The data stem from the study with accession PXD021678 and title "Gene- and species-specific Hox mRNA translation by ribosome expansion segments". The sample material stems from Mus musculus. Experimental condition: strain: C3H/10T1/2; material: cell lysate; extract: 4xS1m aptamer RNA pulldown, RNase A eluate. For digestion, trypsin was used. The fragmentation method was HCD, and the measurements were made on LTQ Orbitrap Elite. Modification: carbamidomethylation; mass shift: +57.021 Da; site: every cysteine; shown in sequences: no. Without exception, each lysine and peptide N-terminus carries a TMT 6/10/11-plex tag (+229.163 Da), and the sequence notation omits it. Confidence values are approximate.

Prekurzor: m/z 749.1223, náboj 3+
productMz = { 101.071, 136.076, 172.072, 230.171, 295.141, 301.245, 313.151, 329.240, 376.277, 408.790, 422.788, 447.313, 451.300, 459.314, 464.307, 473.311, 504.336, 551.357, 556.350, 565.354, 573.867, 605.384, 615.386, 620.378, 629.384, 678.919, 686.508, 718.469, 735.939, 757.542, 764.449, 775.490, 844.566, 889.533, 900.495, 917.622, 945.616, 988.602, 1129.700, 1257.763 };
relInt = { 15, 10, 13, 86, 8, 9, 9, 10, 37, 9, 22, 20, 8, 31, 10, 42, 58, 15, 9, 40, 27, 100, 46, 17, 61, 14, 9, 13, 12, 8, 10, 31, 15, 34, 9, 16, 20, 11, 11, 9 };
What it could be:
1. VKASTPSQVNGITGAK: 0.99
Precursor error: +1.8 ppm; Explained intensity: 82%; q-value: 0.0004; Protein's organism: Mus musculus; Precursor neutral mass: 2244.345 Da
Labelled peaks: Imm-Q at 101.071 | internal NG at 172.072 | whole tag at 230.171 | internal PSQ-H2O at 295.141 | a1 at 301.245 | internal PSQ at 313.151 | b1 at 329.240 | y1 at 376.277 | b4 2+ at 422.788 | y2 at 447.313 | b5-H2O 2+ at 464.307 | b5 2+ at 473.311 | y3 at 504.336 | b7-H2O 2+ at 556.350 | b7 2+ at 565.354 | y4 at 605.384 | b8-H2O 2+ at 620.378 | b8 2+ at 629.384 | b9 2+ at 678.919 | y5 at 718.469 | b10 2+ at 735.939 | b3 at 757.542 | b11 2+ at 764.449 | y6 at 775.490 | b4 at 844.566 | y7 at 889.533 | a5 at 917.622 | b5 at 945.616 | y8 at 988.602 | b7 at 1129.700 | b8 at 1257.763